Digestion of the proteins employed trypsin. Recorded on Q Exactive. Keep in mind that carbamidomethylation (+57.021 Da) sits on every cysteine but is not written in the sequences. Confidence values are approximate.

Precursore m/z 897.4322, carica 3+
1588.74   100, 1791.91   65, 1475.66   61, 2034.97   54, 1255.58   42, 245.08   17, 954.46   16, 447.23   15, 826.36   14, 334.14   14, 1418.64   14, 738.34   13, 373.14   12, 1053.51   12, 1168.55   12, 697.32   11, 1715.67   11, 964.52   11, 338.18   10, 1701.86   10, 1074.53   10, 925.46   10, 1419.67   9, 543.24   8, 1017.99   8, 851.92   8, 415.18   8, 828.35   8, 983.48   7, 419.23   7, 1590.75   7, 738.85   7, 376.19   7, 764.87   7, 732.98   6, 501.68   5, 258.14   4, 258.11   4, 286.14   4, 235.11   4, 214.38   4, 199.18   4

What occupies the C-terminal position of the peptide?
Arginine [R].

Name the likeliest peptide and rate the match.
1. GIDEQLADFIIGYSDVKEETEYR 0.99

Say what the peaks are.
DE internal 245.08 | a3 258.14 | b3 286.14 | ADF internal 334.14 | y2 338.18 | DEQ internal 373.14 | DFI internal 376.19 | b4 415.18 | LADF internal 447.23 | b5 543.24 | y5 697.32 | y12^2 738.34 | y6 826.36 | y7 954.46 | y17^2 1017.99 | y8 1053.51 | y18^2 1074.53 | y9 1168.55 | y10 1255.58 | y11 1418.64 | y12 1475.66 | y13 1588.74 | y17 2034.97

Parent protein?
Mam33p (MAM33, A0A1D8PRG4), residues 231 to 253.

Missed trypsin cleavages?
Cleavage was missed after K17, for a total of 1.